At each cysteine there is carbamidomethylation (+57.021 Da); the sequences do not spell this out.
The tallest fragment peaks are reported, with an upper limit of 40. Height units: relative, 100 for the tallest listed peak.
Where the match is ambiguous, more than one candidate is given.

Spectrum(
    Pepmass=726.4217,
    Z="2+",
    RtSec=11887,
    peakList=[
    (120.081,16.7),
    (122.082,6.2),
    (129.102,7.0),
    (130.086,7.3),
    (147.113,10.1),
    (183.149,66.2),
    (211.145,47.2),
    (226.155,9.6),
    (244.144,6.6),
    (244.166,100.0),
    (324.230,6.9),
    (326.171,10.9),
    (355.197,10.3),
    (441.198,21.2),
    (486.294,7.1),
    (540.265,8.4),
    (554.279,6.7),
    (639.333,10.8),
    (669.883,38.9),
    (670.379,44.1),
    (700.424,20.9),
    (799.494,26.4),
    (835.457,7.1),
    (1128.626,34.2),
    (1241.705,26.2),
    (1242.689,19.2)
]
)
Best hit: IPLDDVVTILEPK 0.70; else IPLDDVVTIIEPK 0.30
Measured neutral mass: 1450.829 Da
Fragment assignments (first sequence):
129.102 → y1-H2O
130.086 → y1-NH3
147.113 → y1
183.149 → a2
211.145 → b2
226.155 → y2-H2O
244.166 → y2
324.230 → b3
326.171 → int(PLD)
355.197 → y3-H2O
441.198 → int(PLDD)
486.294 → y4
540.265 → int(PLDDV)
554.279 → b5
639.333 → int(PLDDVV)
669.883 → y12++
670.379 → y12++ isotope
700.424 → y6
799.494 → y7
835.457 → b8-H2O
1128.626 → y10
1241.705 → y11

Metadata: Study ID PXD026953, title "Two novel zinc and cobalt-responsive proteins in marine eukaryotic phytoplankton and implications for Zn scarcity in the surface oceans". Sample details: organism: Thalassiosira pseudonana; strain: CCMP1335; material: whole cells; treatment: zinc added (no cobalt); time: log phase; medium: EDTA-buffered trace metal seawater medium. Cleaved with trypsin. Acquisition was done on Q Exactive.